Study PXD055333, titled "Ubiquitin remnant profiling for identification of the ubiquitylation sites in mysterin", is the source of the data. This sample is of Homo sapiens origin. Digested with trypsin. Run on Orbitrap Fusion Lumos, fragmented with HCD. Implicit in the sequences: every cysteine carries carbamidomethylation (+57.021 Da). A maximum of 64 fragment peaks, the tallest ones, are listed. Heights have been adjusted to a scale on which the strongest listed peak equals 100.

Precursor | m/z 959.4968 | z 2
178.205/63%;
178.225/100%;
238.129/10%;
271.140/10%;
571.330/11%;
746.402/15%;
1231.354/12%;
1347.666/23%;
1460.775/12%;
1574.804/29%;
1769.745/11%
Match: TK(gg)NLSSNEAISLEEIR
Probability correct: 0.90
Also possible: nothing close
Mods: a diglycine remnant of ubiquitin on K2
Theoretical neutral mass: 1916.9803 Da
Matched intensity: 31%
Backbone bonds with an ion: 4 of 15
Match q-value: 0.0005
Protein match: DNA-dependent protein kinase catalytic subunit (PRKDC, P78527)
Protein positions: 837-852
Taxon: Homo sapiens
Precursor neutral mass: 1916.979 Da
Stretches of unproven order: T1-K2, S5-I10, S11-R16
Ions assigned:
* 746.402 = y6
* 1347.666 = y12
* 1460.775 = y13 +L
* 1574.804 = y14 +N
* 571.330 = b4